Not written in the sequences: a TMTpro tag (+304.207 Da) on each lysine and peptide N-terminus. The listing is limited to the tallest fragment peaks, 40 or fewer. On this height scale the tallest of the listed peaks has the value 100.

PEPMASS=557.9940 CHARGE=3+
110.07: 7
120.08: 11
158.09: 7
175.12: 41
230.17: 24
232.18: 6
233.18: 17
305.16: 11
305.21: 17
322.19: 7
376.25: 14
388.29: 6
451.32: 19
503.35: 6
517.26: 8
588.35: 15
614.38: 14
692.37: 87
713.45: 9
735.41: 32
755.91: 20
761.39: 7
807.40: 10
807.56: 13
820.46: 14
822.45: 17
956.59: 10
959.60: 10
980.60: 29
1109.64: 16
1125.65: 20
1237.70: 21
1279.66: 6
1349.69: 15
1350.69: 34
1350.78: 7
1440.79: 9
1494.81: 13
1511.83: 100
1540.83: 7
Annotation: 175.12 [y1 +R], 322.19 [y2 +F], 692.37 [y5 +EQI], 807.40 [y6 +N[Deamidated]], 376.25 [b1 +A], 980.60 [b4 +KGN[Deamidated]], 1109.64 [b5 +E], 1237.70 [b6 +Q], 1350.78 [b7 +I], 158.09 [y1-17], 305.16 [y2-17], 120.08 [Imm-F], 305.21 [cleaved tag]
Hits:
  AKGN[Deamidated]EQIFR 0.99
Modifications: deamidation on N4
Monoisotopic mass: 1670.9601 Da
Backbone bonds with an ion: 7 of 8
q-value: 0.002
Observed mass: 1670.960 Da

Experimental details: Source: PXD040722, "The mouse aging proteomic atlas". Sample organism: Mus musculus. The sample: strain: C57BL/6J; genotype: wild type; mixed in run: ages 6, 15, 24 and 30 months. The proteins were cleaved with trypsin. MS used: Orbitrap Fusion Lumos.